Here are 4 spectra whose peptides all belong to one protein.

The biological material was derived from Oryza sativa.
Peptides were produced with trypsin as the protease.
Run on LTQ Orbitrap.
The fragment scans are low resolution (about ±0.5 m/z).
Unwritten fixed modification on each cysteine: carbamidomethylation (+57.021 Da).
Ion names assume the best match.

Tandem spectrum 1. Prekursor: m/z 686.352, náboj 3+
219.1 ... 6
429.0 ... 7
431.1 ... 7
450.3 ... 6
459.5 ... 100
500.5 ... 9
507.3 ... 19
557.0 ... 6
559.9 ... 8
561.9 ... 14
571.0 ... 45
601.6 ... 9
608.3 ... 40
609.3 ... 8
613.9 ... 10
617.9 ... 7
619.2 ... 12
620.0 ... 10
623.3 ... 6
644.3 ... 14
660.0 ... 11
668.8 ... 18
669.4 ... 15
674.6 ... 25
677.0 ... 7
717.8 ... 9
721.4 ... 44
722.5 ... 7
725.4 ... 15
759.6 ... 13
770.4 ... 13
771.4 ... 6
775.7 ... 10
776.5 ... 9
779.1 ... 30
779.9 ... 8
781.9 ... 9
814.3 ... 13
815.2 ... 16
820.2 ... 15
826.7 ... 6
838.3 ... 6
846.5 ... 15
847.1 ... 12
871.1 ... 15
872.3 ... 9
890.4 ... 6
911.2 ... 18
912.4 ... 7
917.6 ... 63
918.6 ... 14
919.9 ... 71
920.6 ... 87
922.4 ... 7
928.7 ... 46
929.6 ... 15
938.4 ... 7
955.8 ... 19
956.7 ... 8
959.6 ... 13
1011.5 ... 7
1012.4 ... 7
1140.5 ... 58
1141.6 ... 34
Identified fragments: 507.3 = y4, 608.3 = y5 +T, 721.4 = y6 +L, 917.6 = y8 +PV, 459.5 = y8²⁺, 644.3 = y12²⁺, 717.8 = y13²⁺ +F, 781.9 = y14²⁺ +K, 846.5 = y15²⁺ +E, 919.9 = y16²⁺ +F, 613.9 = y16³⁺, 219.1 = b2 +FA, 623.3 = b5 +FEK, 770.4 = b6 +F, 1011.5 = b9 +PGS, 1140.5 = b10 +E, 571.0 = b10²⁺, 619.2 = b11²⁺ +P, 668.8 = b12²⁺ +V, 725.4 = b13²⁺ +L, 826.7 = b15²⁺ +TT, 890.4 = b16²⁺ +Q, 911.2 = y16-H2O²⁺, 561.9 = b10-H2O²⁺, 660.0 = b12-H2O²⁺, 955.8 = y17²⁺ or b17²⁺, 609.3 = y5 isotope, 722.5 = y6 isotope, 771.4 = b6 isotope, 918.6 = y8 isotope, 1141.6 = b10 isotope
Best hit: FAFEKFPGSEPVLTTQMK
Reliability: firm, 99%
Competing matches: none found

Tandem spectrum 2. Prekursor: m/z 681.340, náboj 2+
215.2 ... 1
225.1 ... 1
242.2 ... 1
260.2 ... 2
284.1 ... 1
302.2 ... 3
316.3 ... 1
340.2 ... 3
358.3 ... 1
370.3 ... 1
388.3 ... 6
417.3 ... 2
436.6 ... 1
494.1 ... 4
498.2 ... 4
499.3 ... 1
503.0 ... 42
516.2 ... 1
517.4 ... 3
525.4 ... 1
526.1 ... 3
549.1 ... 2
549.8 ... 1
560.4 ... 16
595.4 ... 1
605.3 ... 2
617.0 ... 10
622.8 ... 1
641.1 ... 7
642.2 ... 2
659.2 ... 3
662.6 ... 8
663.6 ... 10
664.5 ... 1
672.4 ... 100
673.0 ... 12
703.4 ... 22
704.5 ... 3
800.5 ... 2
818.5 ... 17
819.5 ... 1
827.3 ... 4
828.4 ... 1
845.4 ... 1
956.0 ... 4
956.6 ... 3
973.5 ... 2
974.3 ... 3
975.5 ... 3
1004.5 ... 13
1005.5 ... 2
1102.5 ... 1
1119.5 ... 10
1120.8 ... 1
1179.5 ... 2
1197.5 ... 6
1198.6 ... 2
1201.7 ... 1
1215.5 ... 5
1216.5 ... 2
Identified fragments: 260.2 = y2 +LK, 388.3 = y3 +K, 517.4 = y4 +E, 703.4 = y5 +W, 818.5 = y6 +D, 1004.5 = y7 +W, 503.0 = y7²⁺, 1119.5 = y8 +D, 560.4 = y8²⁺, 617.0 = y9²⁺ +L, 659.2 = b5, 974.3 = b7 +WE, 1215.5 = b9 +KL, 340.2 = b3-H2O, 526.1 = b4-H2O, 641.1 = b5-H2O, 827.3 = b6-H2O, 1197.5 = b9-H2O, 672.4 = prec-H2O²⁺, 642.2 = b5-H2O isotope, 704.5 = y5 isotope, 819.5 = y6 isotope, 828.4 = b6-H2O isotope, 1005.5 = y7 isotope, 1216.5 = b9 isotope
Best hit: ELDWDWEKLK
Reliability: firm, 99%
Competing matches: none found

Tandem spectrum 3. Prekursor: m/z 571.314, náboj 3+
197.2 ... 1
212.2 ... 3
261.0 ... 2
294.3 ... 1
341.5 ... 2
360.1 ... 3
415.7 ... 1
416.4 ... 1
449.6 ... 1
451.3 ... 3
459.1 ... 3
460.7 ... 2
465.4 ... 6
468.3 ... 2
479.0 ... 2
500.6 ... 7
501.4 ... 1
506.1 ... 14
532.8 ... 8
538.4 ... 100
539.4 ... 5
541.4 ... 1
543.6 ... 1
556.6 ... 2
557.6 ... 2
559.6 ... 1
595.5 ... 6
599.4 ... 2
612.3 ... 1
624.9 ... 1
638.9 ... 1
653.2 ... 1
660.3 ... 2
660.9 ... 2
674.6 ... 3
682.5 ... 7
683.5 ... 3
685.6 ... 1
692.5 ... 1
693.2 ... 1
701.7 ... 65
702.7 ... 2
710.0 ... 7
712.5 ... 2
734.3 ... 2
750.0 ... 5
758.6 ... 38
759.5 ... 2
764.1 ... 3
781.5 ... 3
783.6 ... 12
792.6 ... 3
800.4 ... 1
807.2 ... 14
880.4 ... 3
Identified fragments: 712.5 = y6, 460.7 = y8²⁺ +HA, 595.5 = y10²⁺ +RI, 701.7 = y12²⁺ +PD, 758.6 = y13²⁺ +N, 807.2 = y14²⁺ +P, 538.4 = y14³⁺, 792.6 = b7, 465.4 = b8²⁺ +H, 557.6 = b10²⁺ +AI, 674.6 = b12²⁺ +YA, 710.0 = b13²⁺ +A, 506.1 = y13³⁺ or b5-NH3, 532.8 = y14-NH3³⁺ or y14-H2O³⁺, 783.6 = b14²⁺ or y7
Best hit: VPNPDRIHAIYAAFK
Reliability: firm, 99%
Competing matches: none found

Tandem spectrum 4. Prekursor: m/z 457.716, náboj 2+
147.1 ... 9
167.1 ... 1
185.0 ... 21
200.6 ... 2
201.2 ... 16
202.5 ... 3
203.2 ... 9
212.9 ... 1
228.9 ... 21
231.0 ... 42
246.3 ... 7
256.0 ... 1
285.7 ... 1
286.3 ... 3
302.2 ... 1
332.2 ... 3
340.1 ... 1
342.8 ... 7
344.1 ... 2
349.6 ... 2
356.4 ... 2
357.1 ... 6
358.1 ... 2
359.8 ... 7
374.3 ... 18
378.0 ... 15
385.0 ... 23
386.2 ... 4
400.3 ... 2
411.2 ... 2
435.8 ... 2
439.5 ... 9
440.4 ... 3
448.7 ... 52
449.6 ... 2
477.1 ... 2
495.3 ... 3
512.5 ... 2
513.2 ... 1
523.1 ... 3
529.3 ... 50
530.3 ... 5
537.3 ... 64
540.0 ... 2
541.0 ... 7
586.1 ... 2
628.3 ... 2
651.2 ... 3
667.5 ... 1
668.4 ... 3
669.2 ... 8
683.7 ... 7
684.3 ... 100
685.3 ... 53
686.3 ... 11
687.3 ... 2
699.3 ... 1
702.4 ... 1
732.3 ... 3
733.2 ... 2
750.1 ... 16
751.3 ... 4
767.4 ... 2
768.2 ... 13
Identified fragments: 147.1 = y1 +K, 246.3 = y2 +V, 374.3 = y3 +Q, 537.3 = y4 +Y, 684.3 = y5 +F, 231.0 = b2 +DD, 378.0 = b3 +F, 541.0 = b4 +Y, 669.2 = b5 +Q, 768.2 = b6 +V, 357.1 = y3-NH3, 523.1 = b4-H2O, 651.2 = b5-H2O, 203.2 = a2, 448.7 = prec-H2O²⁺, 685.3 = y5 isotope
Best hit: DDFYQVK
Reliability: firm, 99%
Competing matches: none found

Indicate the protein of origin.
Carbamoyl phosphate synthase arginine-specific large chain, chloroplastic (CARB, B9EXM2).

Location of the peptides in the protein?
FAFEKFPGSEPVLTTQMK (432-449), ELDWDWEKLK (486-495), VPNPDRIHAIYAAFK (500-514), DDFYQVK (557-563).

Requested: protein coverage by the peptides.
50 of its 1172 residues (4%).